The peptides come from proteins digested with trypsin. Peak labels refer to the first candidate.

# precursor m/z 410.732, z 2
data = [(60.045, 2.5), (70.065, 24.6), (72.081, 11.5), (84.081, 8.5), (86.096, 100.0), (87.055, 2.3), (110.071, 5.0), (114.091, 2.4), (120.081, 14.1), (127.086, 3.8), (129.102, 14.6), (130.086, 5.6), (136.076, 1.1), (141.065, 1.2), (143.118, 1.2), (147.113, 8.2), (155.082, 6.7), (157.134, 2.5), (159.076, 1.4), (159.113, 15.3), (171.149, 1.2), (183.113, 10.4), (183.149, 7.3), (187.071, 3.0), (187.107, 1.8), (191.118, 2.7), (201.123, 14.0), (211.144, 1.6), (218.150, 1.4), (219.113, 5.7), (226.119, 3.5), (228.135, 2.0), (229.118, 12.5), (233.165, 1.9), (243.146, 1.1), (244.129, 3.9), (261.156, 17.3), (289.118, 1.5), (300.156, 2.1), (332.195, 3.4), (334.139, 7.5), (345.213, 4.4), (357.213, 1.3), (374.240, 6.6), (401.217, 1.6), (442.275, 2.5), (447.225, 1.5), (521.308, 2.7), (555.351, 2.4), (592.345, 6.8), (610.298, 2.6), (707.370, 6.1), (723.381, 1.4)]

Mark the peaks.
y1 = 147.113, y2 = 261.156, y3 = 374.240, y4 = 521.308, y5 = 592.345, y6 = 707.370, b2 = 229.118, b3 = 300.156, b4 = 447.225, y1-H2O = 129.102, y1-NH3 = 130.086, y2-H2O = 243.146, y2-NH3 = 244.129, y3-NH3 = 357.213, a2 = 201.123, internal DA-CO = 159.076, internal DA = 187.071, internal AF-CO = 191.118, internal AF = 219.113, internal LN = 228.135, internal AFL = 332.195, internal DAF = 334.139, immonium K-NH3 = 84.081, immonium L/I = 86.096, immonium N = 87.055, immonium F = 120.081

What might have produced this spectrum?
LDAFLNK (confidence 99%)

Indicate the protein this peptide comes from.
UDP-glucose 4-epimerase (AM496_02940, A0ABD4B601, Helicobacter pylori), residues 66 to 72; the same sequence is also encoded elsewhere (other genes: 11).

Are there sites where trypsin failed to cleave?
No, none.

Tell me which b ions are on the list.
b2, b3 and b4.